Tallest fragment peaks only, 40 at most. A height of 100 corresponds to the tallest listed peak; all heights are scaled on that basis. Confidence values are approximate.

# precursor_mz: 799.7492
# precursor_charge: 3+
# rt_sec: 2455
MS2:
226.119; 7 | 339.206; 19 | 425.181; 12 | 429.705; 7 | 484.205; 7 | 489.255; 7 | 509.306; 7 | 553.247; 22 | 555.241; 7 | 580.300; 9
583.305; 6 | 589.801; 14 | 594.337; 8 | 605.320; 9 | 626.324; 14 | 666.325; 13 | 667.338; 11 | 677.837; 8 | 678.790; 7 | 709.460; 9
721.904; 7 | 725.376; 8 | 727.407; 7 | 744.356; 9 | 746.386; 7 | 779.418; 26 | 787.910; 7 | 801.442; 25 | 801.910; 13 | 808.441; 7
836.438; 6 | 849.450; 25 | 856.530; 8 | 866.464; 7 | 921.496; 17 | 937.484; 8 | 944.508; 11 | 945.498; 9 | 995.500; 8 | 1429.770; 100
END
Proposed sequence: YFNKPANQLTIGEAALLAGM(+15.99)MK, speculative, 30% or YFNKPANQLTIGEAALLAGMM(+15.99)K, speculative, 30%
The doubt is over which residue is modified.
Ion assignments for the leading candidate:
425.181	b3
553.247	y5
580.300	b10-H2O++
666.325	y6
779.418	y7
866.464	b16++
921.496	y9

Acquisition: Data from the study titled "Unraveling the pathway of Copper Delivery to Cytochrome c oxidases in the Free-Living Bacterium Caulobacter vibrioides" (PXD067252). Derived from Caulobacter vibrioides NA1000. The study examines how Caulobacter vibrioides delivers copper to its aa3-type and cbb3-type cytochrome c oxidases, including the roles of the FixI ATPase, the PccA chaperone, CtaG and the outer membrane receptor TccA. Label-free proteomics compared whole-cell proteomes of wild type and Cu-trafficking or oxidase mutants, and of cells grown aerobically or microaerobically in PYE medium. The sample: strain: NA1000; material: whole cells. Protease: trypsin. Which instrument? timsTOF Pro.